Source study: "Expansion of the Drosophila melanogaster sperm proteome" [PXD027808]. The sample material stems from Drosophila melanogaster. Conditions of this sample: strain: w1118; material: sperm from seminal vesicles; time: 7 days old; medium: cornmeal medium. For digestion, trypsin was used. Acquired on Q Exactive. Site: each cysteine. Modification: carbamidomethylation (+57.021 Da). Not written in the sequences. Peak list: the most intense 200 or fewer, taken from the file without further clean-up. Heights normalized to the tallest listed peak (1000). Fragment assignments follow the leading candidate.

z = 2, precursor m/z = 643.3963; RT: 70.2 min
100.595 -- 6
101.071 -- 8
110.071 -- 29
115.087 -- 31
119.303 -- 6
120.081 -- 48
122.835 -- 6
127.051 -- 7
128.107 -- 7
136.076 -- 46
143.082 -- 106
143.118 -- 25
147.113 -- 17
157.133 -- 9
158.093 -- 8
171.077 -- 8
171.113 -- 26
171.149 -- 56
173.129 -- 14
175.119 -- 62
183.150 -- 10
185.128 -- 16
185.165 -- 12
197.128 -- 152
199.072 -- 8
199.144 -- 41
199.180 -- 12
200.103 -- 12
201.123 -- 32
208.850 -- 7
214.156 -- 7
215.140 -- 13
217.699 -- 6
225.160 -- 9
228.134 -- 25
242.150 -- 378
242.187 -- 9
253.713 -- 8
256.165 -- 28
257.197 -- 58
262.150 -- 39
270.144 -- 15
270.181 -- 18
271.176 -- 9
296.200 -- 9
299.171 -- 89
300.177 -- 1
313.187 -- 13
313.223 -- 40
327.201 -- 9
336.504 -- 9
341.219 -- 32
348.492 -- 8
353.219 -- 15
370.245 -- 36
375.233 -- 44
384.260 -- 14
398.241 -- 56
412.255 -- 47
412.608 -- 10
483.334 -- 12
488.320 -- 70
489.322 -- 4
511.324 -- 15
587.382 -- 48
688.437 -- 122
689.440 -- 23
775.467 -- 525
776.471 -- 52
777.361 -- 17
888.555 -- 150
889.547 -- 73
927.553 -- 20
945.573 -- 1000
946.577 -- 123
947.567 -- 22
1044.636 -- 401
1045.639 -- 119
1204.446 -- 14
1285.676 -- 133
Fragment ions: a2 115.087; b2 143.082; int. AV-CO 143.118; y1-NH3 158.093; int. AV 171.113; int. VV-CO 171.149; int. IS-CO 173.129; y1 175.119; int. VV 199.144; int. IS 201.123; a3 214.156; b3 242.150; int. VVG 256.165; y2 262.150; int. AVV 270.181; a4 313.223; int. AVVG 327.201; b4 341.219; a5 370.245; y3 375.233; b5 398.241; y4 488.320; y4 13C 489.322; b6 511.324; y5 587.382; y6 688.437; y6 13C 689.440; y7 775.467; y7 13C 776.471; y8 888.555; y9-H2O 927.553; y9 945.573; y9 13C 946.577; y10 1044.636; y10 13C 1045.639
Proposed sequence: AAVVGISTVILSR, firm
Modified residues: none | Theoretical neutral mass: 1284.7765 Da | Error: +1.2 ppm | Explained intensity: 78% | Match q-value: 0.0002 | Source protein: Sideroflexin-1-3 (Sfxn1-3, Q9VN13) | Order taken from the database: none